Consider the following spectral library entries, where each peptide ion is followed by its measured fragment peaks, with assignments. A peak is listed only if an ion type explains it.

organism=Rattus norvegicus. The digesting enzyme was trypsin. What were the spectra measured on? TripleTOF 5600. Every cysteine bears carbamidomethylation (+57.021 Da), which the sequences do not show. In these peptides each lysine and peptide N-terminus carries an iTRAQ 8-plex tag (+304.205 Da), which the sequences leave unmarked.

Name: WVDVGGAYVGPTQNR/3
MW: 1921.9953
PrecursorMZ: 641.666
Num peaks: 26
127.0862 7 internal-GP-28
136.0758 64 immonium Y
155.0799 7 internal-GP
158.0934 11 y1-17
175.1183 19 y1
272.1330 8 y2-17
289.1624 7 y2
400.1862 7 y3-17
417.2193 8 y3
463.2935 14 a1
491.2903 39 b1
518.2631 16 y4
590.3599 16 b2
597.3116 6 y5-18
598.2932 5 y5-17
615.3152 43 y5
655.3138 10 y6-17
672.3404 100 y6
705.3831 80 b3
771.4045 38 y7
804.4470 15 b4
861.4670 10 b5
918.4855 33 b6
934.4794 8 y8
989.5204 45 b7
1152.6095 8 b8
ID confidence: very high

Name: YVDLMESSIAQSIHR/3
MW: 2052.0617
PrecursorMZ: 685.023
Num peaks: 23
102.0562 18 immonium E
104.0541 27 immonium M
110.0700 25 immonium H
175.1155 21 y1
201.1209 17 internal-SI
312.1783 28 y2
512.2927 39 y4
567.3492 27 b2
640.3516 45 y5
682.3831 94 b3
711.3826 91 y6
795.4514 100 b4
807.4460 9 y7-17
824.4691 22 y7
911.4993 22 y8
926.5119 15 b5
981.4983 10 y9-17
998.5202 24 y9
1055.5308 12 b6
1124.5812 12 b7-18
1127.5732 21 y10
1142.5687 6 b7
1258.6226 18 y11
ID confidence: very high

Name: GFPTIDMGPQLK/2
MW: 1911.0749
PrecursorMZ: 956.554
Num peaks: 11
362.2292 100 b1
451.3214 65 y1
481.3048 71 a2
509.3051 59 b2
689.3857 36 b4-18
707.4017 18 b4
846.5428 12 y5
977.5765 18 y6
1066.5516 12 b7
1092.5858 12 y7
1123.5742 30 b8
ID confidence: very high